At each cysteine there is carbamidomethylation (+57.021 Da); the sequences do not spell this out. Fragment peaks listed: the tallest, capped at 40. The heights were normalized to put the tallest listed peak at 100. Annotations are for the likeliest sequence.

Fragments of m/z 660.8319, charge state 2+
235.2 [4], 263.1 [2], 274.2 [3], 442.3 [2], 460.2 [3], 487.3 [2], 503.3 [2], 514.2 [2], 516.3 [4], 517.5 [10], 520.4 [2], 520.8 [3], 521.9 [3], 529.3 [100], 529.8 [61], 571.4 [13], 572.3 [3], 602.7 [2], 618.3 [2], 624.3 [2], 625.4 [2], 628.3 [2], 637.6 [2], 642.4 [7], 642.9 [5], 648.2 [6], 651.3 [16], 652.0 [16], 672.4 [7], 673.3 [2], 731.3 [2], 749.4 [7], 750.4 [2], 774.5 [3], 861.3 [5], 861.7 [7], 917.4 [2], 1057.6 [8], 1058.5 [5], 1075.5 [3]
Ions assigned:
774.5,y8+
460.2,b5+
1075.5,b12+
642.4,y6-H2O+
442.3,b5-H2O+
529.3,b6-H2O+
731.3,b9-NH3+
1057.6,b12-H2O+
652.0,prec-H2O++
Ranking:
* TSDGVSGGSVLDVK (about even, 60%)
Precursor neutral mass: 1319.649 Da

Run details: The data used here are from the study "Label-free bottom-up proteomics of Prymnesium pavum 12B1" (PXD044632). The sample was sourced from Prymnesium parvum. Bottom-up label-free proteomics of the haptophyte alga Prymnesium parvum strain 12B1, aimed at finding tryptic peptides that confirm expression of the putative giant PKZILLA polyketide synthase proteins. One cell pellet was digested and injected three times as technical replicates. Sample details: strain: 12B1; material: lyophilized cell pellet; extract: tryptic peptides (urea/SDS lysate). Cleaved with trypsin. Mass spectrometer: Orbitrap Fusion. Fragmentation method: CID. Expect fragment mass errors of up to 0.5 m/z.